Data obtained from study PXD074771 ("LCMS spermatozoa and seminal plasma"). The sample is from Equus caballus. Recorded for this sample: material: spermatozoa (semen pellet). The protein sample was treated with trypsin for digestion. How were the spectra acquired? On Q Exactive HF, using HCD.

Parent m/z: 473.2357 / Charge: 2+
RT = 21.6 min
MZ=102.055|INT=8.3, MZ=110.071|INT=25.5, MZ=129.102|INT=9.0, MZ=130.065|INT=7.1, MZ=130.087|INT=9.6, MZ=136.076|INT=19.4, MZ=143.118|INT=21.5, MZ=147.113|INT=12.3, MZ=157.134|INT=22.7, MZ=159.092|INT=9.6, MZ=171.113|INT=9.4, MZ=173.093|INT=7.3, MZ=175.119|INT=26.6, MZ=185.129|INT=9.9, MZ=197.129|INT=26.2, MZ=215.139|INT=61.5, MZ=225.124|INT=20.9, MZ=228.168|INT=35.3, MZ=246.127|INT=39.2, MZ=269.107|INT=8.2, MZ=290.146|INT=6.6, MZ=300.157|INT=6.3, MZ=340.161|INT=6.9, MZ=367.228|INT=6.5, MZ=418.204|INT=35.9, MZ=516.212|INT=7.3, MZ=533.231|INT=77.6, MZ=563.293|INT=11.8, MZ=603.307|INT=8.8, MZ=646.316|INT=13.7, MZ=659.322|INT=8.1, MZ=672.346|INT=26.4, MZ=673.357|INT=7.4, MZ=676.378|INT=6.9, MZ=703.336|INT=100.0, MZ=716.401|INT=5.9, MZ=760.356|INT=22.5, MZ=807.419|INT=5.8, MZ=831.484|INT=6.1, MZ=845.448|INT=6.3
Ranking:
1. ELGLDQDR (0.99)
PTMs: none; Calculated mass: 944.4563 Da; Mass error: +0.6 ppm; Intensity explained: 51%; Backbone bonds with an ion: 6 of 7; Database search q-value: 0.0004; Protein: D-dopachrome decarboxylase (DDT, A0A9L0T8N9)
Peaks accounted for:
  175.119 y1
  290.146 y2
  418.204 y3
  533.231 y4
  646.316 y5
  703.336 y6
  300.157 b3
  225.124 b2-H2O
  102.055 a1
  215.139 a2
  143.118 internal LG-CO
  171.113 internal LG